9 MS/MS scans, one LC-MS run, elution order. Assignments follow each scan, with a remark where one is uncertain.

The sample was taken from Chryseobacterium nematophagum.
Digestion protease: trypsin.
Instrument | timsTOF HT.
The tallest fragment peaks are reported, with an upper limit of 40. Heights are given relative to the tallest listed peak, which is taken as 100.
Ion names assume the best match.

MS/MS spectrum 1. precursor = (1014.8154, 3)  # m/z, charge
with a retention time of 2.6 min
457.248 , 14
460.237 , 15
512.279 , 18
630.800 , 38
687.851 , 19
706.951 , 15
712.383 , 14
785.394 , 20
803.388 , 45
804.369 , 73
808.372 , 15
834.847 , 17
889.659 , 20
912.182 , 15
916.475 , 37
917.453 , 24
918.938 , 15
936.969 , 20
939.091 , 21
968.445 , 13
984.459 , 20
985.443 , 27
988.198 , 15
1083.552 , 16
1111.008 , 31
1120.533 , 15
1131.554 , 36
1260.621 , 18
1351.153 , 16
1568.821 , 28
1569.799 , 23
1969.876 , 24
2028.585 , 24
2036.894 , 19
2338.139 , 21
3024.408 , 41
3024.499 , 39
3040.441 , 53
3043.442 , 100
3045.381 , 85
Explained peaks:
b7-H2O+	804.369
y8+	803.388
y13++	630.800
y9+	916.475
y12+	1131.554
y22++	1111.008
b8+	985.443
y16+	1569.799
y16++	785.394
Proposed peptide: DLLSTYEYDGDNSPVIQ(deam)GSALGALNGDEK (likely) or DLLSTYEYDGDNSPVIQGSALGALNGDEK picked at isotope +1 (long shot)
Species: Chryseobacterium nematophagum

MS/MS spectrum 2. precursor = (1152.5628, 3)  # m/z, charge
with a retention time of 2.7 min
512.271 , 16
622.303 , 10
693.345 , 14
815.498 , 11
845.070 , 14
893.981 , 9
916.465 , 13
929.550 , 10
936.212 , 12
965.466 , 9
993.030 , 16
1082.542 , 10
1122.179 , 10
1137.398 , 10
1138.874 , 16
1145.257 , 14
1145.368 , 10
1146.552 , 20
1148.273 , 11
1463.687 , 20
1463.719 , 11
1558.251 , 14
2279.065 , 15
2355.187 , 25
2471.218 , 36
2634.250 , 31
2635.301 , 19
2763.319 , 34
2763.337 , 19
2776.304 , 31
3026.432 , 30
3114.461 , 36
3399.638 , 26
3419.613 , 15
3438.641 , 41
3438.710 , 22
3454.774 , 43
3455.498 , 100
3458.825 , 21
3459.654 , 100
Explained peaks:
y24+	2471.218
y29+	3114.461
y26+	2763.319
y25+	2634.250
precursor-H2O+++	1146.552
y27++	1463.687
b5-H2O+	512.271
b22-NH3+	2279.065
b6+	693.345
y17++	893.981
Proposed peptide: DLLSTYEYDGDNSPVIQGSALGALN(deam)GDEKWVK (long shot) or DLLSTYEYDGDNSPVIQ(deam)GSALGALNGDEKWVK (long shot)

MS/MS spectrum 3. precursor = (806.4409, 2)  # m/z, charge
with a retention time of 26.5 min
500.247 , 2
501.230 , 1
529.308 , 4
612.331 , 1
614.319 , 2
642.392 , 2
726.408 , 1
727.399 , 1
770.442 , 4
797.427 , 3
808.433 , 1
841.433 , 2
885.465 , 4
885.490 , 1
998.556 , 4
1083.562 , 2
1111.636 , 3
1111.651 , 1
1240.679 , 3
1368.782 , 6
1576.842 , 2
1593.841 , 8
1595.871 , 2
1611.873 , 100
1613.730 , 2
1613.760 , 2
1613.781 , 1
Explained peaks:
precursor+	1611.873
y11+	1368.782
y8+	998.556
y6+	770.442
y4+	529.308
y10+	1240.679
precursor-H2O++	797.427
b5+	614.319
y5+	642.392
b9+	1083.562
b4+	501.230
y10-NH3++	612.331
y7+	885.490
b6+	727.399
y9+	1111.651
Proposed peptide: NQ(deam)KEIIDQIPEKR (toss-up) or N(deam)QKEIIDQIPEKR (toss-up)

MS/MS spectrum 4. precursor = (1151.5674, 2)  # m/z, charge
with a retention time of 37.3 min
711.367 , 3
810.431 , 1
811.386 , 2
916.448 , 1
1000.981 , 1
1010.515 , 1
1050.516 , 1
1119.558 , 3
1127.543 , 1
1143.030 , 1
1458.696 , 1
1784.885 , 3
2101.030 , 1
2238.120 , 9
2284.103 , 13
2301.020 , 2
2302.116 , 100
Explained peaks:
precursor+	2302.116
precursor-CH4SO++	1119.558
y16+	1784.885
y6+	711.367
y18++	1000.981
y10+	1127.543
y7+	810.431
y19++	1050.516
precursor-NH3++	1143.030
Proposed peptide: TTVTDNTLSLQ(deam)GMEVSM(ox)TTKK (toss-up) or TTVTDN(deam)TLSLQGMEVSM(ox)TTKK (long shot)

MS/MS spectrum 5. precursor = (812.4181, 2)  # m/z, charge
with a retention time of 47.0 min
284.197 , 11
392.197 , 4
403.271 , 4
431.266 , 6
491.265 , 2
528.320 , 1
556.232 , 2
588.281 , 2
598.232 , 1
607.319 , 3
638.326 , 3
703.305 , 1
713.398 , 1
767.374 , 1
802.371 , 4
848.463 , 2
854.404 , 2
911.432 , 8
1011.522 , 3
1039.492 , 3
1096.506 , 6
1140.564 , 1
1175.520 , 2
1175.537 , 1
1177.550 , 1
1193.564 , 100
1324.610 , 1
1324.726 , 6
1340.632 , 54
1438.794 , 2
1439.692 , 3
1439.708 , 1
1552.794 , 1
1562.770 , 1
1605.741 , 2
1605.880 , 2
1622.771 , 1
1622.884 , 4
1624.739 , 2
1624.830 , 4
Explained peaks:
y12+	1193.564
y13+	1340.632
b3+	284.197
y9+	911.432
y11+	1096.506
b4+	431.266
a4+	403.271
y4+	392.197
y10+	1039.492
y14+	1439.692
y6+	638.326
y12-H2O++	588.281
y5+	491.265
internal PGQGSQ(deam)	556.232
y8+	854.404
b5+	528.320
y12-H2O+	1175.537
b7+	713.398
y7+	767.374
y15+	1552.794
Proposed peptide: ALVFPGQGSQ(deam)FVGMGK (near certain)
Explained intensity: 83%
Species: Chryseobacterium nematophagum

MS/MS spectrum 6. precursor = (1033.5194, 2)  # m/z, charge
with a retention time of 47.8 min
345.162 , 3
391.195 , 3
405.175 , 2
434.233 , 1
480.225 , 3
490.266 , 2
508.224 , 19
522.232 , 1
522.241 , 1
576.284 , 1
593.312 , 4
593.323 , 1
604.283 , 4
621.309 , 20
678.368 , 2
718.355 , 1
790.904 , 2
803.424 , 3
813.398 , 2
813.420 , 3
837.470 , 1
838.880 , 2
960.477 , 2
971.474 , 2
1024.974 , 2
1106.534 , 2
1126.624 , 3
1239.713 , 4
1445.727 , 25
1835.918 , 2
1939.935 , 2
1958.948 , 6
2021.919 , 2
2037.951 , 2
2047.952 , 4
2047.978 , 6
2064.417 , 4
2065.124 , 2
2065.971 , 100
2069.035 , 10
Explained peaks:
y13+	1445.727
b5+	621.309
b4+	508.224
a5+	593.312
b5-NH3+	604.283
a4+	480.225
internal NYI	391.195
y7+	803.424
b7-H2O+	813.420
b3+	345.162
b8+	960.477
y16+	1835.918
internal VNYI	490.266
y10+	1106.534
b6+	718.355
Proposed peptide: MVNYIPIEGM(ox)VSQ(deam)NVLNK (long shot) or MVNYIPIEGM(ox)VSQNVLN(deam)K (long shot) or MVNYIPIEGM(ox)VSQN(deam)VLNK (long shot)

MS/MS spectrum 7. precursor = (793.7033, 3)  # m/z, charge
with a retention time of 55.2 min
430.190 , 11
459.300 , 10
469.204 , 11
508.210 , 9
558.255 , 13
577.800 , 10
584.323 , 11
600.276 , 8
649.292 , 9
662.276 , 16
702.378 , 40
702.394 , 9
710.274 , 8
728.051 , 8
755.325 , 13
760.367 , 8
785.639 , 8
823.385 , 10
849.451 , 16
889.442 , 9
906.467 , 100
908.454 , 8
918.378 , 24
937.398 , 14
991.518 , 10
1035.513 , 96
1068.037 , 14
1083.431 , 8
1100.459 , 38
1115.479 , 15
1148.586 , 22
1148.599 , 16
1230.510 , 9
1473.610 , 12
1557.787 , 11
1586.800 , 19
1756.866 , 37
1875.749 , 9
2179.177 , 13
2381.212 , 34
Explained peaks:
y8+	906.467
y9+	1035.513
y6+	702.378
b10+	1100.459
y10+	1148.599
y7+	849.451
b9+	937.398
b6+	558.255
b13+	1473.610
b5+	430.190
y4+	459.300
y8-NH3+	889.442
internal QQ(deam)SY	508.210
b10-NH3+	1083.431
Proposed peptide: TDAAAQQ(deam)SYYMIEGFNEALQK (likely)

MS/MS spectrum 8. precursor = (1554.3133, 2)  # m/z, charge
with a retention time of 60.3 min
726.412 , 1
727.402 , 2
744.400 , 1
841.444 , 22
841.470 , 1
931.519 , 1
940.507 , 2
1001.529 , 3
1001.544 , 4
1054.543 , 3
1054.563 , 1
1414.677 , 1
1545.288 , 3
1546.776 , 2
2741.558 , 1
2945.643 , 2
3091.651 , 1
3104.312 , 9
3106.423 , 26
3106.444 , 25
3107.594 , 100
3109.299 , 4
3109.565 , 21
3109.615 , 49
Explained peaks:
precursor+	3107.594
y7+	841.444
b10+	1001.544
precursor-H2O++	1545.288
y9+	1054.543
y8+	940.507
b7+	726.412
b14+	1414.677
y6+	744.400
Proposed peptide: AIINSNLGFAPSNN(deam)GENIILNVPPLTEER (likely) or AIINSNLGFAPSN(deam)NGENIILNVPPLTEER (long shot)

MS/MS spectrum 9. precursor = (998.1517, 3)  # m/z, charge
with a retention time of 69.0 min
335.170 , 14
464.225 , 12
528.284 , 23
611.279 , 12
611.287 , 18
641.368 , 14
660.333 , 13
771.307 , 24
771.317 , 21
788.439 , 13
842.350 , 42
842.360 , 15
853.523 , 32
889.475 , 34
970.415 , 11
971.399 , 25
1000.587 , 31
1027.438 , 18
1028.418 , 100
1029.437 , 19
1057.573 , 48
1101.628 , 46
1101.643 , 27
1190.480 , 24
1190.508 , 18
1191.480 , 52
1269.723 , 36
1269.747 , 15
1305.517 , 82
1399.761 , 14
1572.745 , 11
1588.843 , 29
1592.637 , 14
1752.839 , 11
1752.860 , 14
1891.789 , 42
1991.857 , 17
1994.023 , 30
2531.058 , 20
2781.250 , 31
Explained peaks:
y9+	1028.418
y11+	1305.517
y10+	1191.480
b10+	1101.628
y17+	1891.789
y7+	842.350
b12+	1269.723
b8+	853.523
b9+	1000.587
b15+	1588.843
y8+	971.399
internal PYGPL	528.284
y6+	771.317
y5+	611.287
y14+	1592.637
y3+	335.170
internal PYGPLL	641.368
y4+	464.225
Proposed peptide: LVPYGPLLFTPAMMGVNYGQ(deam)AC(cam)FEGMK (very likely)
Explained intensity: 59%